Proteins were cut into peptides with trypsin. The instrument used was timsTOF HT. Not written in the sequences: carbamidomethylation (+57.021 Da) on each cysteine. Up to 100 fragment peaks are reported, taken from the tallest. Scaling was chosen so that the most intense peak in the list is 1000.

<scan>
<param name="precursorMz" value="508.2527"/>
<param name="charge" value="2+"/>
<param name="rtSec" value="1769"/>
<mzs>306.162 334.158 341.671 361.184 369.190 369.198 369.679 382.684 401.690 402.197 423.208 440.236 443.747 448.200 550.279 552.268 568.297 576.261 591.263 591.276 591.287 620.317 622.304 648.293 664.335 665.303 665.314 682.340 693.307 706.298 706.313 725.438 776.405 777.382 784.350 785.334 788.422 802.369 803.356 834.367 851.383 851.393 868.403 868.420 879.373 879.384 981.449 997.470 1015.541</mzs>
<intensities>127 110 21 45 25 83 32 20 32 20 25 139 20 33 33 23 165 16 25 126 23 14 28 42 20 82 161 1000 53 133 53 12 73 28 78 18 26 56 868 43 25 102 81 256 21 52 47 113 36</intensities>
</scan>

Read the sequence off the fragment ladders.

Neutral precursor mass: 1014.491 Da, from m/z 508.2527 at charge 2+.

y ladder, read from the C-terminal end, beginning with water plus a proton (19.018):
y ion 369.198: +350.180 = a gap, not read here
y ion 440.236: +71.038 = A
y ion 568.297: +128.061 = Q
y ion 682.340: +114.043 = N
y ion 868.420: +186.080 = W
The last y ion falls 147.08 short of MH+, which corresponds to F

b ladder (N-terminus first), start = proton (1.007):
b2 334.158: +333.151 = possibly F + W (order not shown)
b3 448.200: +114.042 = N
b4 576.261: +128.061 = Q

Result: FWNQA[gap 350.180], incomplete where a mass is shown.

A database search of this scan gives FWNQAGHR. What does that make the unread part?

Gap 350.180 -> GHR (350.181)
Its calculated mass is 1014.478 Da, and the precursor gives 1014.491.

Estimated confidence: 0.90
Ions assigned: 369.20 [y3], 440.24 [y4], 568.30 [y5], 682.34 [y6], 341.67 [y6^2], 868.42 [y7], 334.16 [b2], 448.20 [b3], 576.26 [b4], 423.21 [y4-NH3], 665.31 [y6-NH3], 851.39 [y7-NH3], 306.16 [a2]